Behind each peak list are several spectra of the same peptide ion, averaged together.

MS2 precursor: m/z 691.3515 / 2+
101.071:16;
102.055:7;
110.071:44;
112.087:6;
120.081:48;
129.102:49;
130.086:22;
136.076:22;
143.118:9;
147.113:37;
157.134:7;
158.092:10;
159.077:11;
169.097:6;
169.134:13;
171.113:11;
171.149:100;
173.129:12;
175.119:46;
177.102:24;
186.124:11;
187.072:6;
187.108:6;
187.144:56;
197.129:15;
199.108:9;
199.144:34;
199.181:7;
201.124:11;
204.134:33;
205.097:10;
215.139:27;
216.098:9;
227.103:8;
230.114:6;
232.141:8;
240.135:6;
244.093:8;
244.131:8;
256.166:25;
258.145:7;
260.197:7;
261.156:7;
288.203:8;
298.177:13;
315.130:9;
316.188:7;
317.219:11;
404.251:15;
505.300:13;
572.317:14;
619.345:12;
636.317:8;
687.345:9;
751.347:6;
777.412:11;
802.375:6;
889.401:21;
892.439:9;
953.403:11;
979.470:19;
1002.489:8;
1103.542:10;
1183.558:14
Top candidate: VVGFSDSANTSLGK
Match probability: 99%
Formula: C59H96N16O22
Intensity explained: 46%
Backbone bonds with an ion: 11 of 13
From protein: Aspartate carbamoyltransferase catalytic subunit (pyrB, P0A786)
Protein positions: 71-84
Species: Escherichia coli
Residues the ladder does not order: S7-A8
Fragment ions:
171.15,a2
129.10,y1-H2O
120.08,imm(F)
147.11,y1
199.14,b2
204.13,y2
256.17,b3
130.09,y1-NH3
979.47,y10
404.25,y4
1183.56,y12
505.30,y5
619.35,y6
777.41,y8
186.12,y2-H2O
317.22,y3
892.44,y9
258.15,SLG internal
240.14,SLG-H2O internal
187.11,y2-NH3

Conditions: Taxon: Escherichia coli. Fragmented by HCD.